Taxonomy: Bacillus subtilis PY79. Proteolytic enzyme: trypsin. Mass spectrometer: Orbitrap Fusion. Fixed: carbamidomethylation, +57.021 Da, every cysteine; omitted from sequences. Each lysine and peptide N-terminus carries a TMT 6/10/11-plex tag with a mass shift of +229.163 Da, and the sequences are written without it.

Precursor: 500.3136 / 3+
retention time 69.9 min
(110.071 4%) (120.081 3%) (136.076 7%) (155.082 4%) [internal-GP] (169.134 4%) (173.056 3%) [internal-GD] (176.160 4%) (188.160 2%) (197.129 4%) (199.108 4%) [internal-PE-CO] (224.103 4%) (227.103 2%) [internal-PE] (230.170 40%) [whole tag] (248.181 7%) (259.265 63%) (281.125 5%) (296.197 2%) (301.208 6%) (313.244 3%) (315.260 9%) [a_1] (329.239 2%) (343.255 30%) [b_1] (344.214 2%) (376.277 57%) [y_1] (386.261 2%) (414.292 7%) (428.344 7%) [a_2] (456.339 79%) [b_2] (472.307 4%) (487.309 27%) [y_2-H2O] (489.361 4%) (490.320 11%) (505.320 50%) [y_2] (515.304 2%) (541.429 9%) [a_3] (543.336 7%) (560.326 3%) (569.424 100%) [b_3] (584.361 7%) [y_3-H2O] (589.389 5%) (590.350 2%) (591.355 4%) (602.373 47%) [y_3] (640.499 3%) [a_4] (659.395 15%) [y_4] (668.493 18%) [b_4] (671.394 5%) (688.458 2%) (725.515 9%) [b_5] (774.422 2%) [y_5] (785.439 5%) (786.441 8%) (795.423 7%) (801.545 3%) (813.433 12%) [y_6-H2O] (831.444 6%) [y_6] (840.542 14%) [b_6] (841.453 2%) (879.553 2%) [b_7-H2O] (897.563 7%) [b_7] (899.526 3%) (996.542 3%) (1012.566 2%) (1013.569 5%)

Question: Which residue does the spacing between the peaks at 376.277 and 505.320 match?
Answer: Observed 129.043, residue mass 129.043, matched to glutamate (E).

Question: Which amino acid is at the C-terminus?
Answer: That is lysine (K).

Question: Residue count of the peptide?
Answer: The peptide is 10 residues long.

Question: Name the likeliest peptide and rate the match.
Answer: {"LLLVGDGPEK": "near certain, 99%"}

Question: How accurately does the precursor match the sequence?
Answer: Calculated m/z: 500.3130; error: +1.2 ppm.

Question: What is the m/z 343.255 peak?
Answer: m/z: 343.255 | Ion: b_1 | Description: the first residue (L), charge 1+